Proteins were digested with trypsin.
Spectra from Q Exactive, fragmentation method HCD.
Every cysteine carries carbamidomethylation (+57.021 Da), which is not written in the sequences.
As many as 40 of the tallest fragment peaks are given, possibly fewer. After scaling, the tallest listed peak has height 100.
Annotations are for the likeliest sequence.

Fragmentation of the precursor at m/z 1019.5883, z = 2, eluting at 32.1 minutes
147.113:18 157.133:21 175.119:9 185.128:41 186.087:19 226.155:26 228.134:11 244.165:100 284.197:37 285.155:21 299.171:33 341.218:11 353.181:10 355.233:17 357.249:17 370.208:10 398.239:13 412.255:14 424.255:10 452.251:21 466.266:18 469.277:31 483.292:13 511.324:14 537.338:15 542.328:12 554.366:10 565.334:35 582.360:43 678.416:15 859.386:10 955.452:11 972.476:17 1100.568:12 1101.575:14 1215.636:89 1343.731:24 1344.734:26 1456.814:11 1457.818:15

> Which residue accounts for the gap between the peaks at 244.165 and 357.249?
The spacing of 113.084 matches leucine or isoleucine (L/I), whose residue mass is 113.084.

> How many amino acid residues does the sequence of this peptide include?
Number of residues: 19.

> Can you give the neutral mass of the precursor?
Taking the proton mass 1.00728 off the m/z and then multiplying by 2 gives 2037.162 Da.

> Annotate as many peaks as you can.
y1	147.113
a2	157.133
b2	185.128
int(AN)	186.087
y2-H2O	226.155
int(NL)	228.134
y2	244.165
b3	284.197
int(VAN)	285.155
int(ANL)	299.171
int(NLL)	341.218
b4	355.233
y3	357.249
int(IVAN)	398.239
int(ANLL)	412.255
b5-NH3	452.251
b5	469.277
y5	542.328
a6	554.366
b6-NH3	565.334
b6	582.360
b7-NH3	678.416
y10-H2O	1100.568
y10-H2O iso1	1101.575
y11	1215.636
y12	1343.731
y12 iso1	1344.734
y13	1456.814
y13 iso1	1457.818

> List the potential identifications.
AIVANLLKPEGLNYGQLPK [confident]

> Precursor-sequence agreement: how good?
-0.1 ppm, based on a calculated m/z of 1019.5884.